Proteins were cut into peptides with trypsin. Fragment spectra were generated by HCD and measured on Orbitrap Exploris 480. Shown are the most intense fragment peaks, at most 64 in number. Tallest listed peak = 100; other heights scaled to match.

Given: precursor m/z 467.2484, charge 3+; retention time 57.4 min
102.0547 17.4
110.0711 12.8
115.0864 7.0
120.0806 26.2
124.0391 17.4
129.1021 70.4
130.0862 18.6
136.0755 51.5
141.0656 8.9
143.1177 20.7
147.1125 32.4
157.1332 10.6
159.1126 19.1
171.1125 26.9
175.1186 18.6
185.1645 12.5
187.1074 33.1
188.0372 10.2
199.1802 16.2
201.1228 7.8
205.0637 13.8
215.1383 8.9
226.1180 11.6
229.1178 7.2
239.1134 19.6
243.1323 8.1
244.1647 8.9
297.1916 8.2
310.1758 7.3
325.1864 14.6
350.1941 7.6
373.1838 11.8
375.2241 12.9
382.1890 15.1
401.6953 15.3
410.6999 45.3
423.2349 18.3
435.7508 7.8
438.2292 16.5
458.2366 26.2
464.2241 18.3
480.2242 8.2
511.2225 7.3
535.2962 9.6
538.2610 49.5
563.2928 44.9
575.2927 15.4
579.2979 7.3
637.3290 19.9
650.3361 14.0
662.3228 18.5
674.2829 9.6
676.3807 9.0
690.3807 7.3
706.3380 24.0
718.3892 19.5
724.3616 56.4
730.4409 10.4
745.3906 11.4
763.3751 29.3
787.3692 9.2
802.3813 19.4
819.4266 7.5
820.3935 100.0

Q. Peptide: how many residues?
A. 13 residues.

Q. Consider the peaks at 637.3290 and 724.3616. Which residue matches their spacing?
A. Gap: 87.0326 | Match: serine (S) | Residue mass: 87.0320

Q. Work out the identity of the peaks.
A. 175.1186 [y1], 423.2349 [y3], 538.2610 [y4], 637.3290 [y5], 724.3616 [y6], 239.1134 [b2], 464.2241 [b5], 563.2928 [b6], 676.3807 [b7], 819.4266 [y7-H2O], 745.3906 [b8-H2O], 535.2962 [a6], 226.1180 [int PGA], 325.1864 [int PGAV], 110.0711 [imm. H], 120.0806 [imm. F]

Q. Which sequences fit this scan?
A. THPGAVISVDTFR, confident

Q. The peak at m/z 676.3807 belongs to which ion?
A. It is b7 at m/z 676.3807: the first 7 residues (THPGAVI), charge 1+.